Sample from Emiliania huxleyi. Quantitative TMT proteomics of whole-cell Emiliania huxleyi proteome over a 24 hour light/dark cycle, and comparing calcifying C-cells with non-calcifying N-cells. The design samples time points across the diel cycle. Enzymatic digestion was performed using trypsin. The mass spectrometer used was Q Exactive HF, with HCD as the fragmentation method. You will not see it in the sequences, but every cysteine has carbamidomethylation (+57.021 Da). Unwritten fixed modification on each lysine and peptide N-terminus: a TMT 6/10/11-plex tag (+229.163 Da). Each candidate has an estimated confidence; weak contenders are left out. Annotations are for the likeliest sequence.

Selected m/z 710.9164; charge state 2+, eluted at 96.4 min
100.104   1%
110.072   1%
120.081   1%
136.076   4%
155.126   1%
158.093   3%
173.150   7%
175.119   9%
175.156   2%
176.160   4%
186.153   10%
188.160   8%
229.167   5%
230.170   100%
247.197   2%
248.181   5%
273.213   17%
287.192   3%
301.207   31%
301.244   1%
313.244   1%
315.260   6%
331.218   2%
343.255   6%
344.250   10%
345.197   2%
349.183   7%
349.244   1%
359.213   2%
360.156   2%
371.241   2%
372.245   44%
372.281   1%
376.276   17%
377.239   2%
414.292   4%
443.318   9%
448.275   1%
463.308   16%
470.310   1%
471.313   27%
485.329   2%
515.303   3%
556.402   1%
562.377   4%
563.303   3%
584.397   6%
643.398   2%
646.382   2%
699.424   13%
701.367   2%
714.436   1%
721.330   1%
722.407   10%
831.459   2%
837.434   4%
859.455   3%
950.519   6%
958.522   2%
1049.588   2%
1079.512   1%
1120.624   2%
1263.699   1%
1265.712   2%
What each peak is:
376.276,y1
463.308,y2
562.377,y3
722.407,y4
837.434,y5
950.519,y6
1049.588,y7
1120.624,y8
301.207,b1
372.245,b2
471.313,b3
584.397,b4
699.424,b5
859.455,b6
958.522,b7
273.213,a1
344.250,a2
443.318,a3
556.402,a4
831.459,a6
230.170,cleaved tag
Rank 1: AAVIDCVSK
Estimated confidence: 0.99
PTMs: only the fixed ones; Elemental formula: C56[13C]8H111N13[15N]2O18S; Calculated mass: 1419.8161 Da; Precursor mass error: +1.5 ppm; Intensity explained: 71%; Bond coverage: 8 of 8; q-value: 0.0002
Probable co-eluting peptide: LAATGAPFDSSR, charge 2, m/z 711.38; its peaks: y1 175.119, y3 349.183, b2 414.292, b3 485.329, b5 643.398, b6 714.436, y11 1079.512